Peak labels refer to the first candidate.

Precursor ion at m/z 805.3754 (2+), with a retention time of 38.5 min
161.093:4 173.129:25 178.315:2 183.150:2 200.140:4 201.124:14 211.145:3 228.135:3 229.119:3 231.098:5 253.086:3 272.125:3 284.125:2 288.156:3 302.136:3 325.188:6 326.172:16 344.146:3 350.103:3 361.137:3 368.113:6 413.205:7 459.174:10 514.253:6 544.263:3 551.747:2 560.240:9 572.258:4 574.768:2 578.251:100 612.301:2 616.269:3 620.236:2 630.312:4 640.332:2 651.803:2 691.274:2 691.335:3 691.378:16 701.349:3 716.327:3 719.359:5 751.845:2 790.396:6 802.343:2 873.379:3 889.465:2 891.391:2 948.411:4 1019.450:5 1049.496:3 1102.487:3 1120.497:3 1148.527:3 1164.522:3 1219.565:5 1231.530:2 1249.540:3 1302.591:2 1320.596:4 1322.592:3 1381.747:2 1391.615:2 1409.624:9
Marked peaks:
161.093: y(2)
719.359: y(7)
790.396: y(8)
889.465: y(9)
1049.496: y(10)
1164.522: y(11)
1322.592: y(13)
1409.624: y(14)
201.124: b(2)
288.156: b(3)
891.391: b(9)
1148.527: b(11)
574.768: b(11)(2+)
1219.565: b(12)
272.125: y(3)-H2O
701.349: y(7)-H2O
1391.615: y(14)-H2O
802.343: b(8)-H2O
873.379: b(9)-H2O
1302.591: b(13)-H2O
651.803: b(13)-H2O(2+)
716.327: b(14)-H2O(2+)
751.845: b(15)-H2O(2+)
173.129: a(2)
284.125: internal EAT-H2O
302.136: internal EAT
361.137: internal SGTD
Likeliest peptide: TVSGTDC[Carbamidomethyl]VAKEATEAA
Probability: 99%
Could also be: none close
PTMs: carbamidomethylation on C7; Mass error: +3.8 ppm; Explained intensity: 31%; Backbone bonds with an ion: 10 of 15; Species: Homo sapiens; Measured neutral mass: 1608.736 Da; Specificity: one end was not made by the enzyme

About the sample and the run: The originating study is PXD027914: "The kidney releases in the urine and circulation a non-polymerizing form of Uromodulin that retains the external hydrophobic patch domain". Source organism: Homo sapiens. Recorded for this sample: method: Orbitrap Fusion Lumos, chymotrypsin digest, EThcD. The protein sample was treated with chymotrypsin for digestion. Fragmentation | HCD.